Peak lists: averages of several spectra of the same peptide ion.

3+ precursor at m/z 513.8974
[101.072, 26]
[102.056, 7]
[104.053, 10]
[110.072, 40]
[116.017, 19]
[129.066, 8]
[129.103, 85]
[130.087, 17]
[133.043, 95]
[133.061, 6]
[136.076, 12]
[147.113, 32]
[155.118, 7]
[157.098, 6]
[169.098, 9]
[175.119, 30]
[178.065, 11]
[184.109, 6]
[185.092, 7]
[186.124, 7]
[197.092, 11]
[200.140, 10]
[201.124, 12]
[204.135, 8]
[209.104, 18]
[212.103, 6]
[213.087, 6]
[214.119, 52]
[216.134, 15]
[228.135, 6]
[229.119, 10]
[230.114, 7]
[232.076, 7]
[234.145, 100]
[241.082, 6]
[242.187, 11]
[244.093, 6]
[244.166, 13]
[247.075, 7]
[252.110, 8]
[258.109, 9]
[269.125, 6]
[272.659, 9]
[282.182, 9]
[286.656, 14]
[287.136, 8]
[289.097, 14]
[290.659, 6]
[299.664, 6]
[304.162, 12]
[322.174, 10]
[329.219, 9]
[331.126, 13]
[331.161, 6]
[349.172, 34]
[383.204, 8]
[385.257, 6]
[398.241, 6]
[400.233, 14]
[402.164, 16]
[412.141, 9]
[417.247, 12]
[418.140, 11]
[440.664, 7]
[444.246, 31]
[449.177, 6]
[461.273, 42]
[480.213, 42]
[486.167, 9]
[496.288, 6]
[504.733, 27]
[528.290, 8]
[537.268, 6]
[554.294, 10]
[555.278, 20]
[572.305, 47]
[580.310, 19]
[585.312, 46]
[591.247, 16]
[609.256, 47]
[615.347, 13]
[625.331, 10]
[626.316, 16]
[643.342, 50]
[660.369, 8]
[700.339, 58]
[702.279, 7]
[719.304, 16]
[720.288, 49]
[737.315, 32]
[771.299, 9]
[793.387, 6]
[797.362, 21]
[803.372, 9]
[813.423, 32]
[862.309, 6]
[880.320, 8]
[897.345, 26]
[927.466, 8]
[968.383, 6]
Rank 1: KLSDQAC[+57.0215]QEMDSK
Estimated probability: 99%
Modifications: carbamidomethylation on C7 | Elemental formula: C60H102N18O25S2 | Calculated mass: 1538.6705 Da | Intensity explained: 58%
Peak assignments: Q immonium at 101.07 | E immonium at 102.06 | M immonium at 104.05 | y1-H2O at 129.10 | y1-NH3 at 130.09 | C(cam) immonium at 133.04 | y1 at 147.11 | int. LS at 201.12 | y2-H2O at 216.13 | int. QE-CO at 230.11 | int. AC[+57.0215] at 232.08 | y2 at 234.15 | b2 at 242.19 | int. DQ at 244.09 | int. MD at 247.08 | int. QE at 258.11 | b5++ at 286.66 | int. C[+57.0215]Q at 289.10 | b6++ at 322.17 | b3 at 329.22 | int. SDQ at 331.13 | y3-H2O at 331.16 | y3 at 349.17 | int. SDQA at 402.16 | int. C[+57.0215]QE at 418.14 | y7-NH3++ at 440.66 | b4 at 444.25 | y7++ at 449.18 | y4 at 480.21 | b5-H2O at 554.29 | b5-NH3 at 555.28 | b5 at 572.31 | y5-H2O at 591.25 | y5 at 609.26 | a6 at 615.35 | b6-H2O at 625.33 | b6-NH3 at 626.32 | b6 at 643.34 | y6-H2O at 719.30 | y6-NH3 at 720.29 | y6 at 737.32 | b7 at 803.37 | y7-NH3 at 880.32 | y7 at 897.35 | y8 at 968.38

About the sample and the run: Species of origin: Escherichia coli. Precursor fragmentation: HCD.